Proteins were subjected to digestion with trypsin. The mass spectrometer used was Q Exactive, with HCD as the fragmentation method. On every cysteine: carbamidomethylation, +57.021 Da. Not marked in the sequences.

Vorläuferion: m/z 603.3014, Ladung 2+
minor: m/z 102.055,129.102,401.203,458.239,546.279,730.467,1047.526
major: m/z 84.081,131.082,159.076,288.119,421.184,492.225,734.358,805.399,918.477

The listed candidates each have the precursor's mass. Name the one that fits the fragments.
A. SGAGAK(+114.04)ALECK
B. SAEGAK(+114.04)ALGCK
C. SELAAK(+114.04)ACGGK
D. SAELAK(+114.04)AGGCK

Answer: D (SAELAK(+114.04)AGGCK). b and y ion matches: 0 for A, 4 for B, 5 for C and 9 for D.

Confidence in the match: 0.99
Labelled peaks:
m/z 421.184: y4
m/z 492.225: y5
m/z 734.358: y6
m/z 805.399: y7
m/z 918.477: y8
m/z 1047.526: y9
m/z 159.076: b2
m/z 288.119: b3
m/z 401.203: b4
m/z 129.102: y1-H2O
m/z 131.082: a2
m/z 84.081: imm. K-NH3
m/z 102.055: imm. E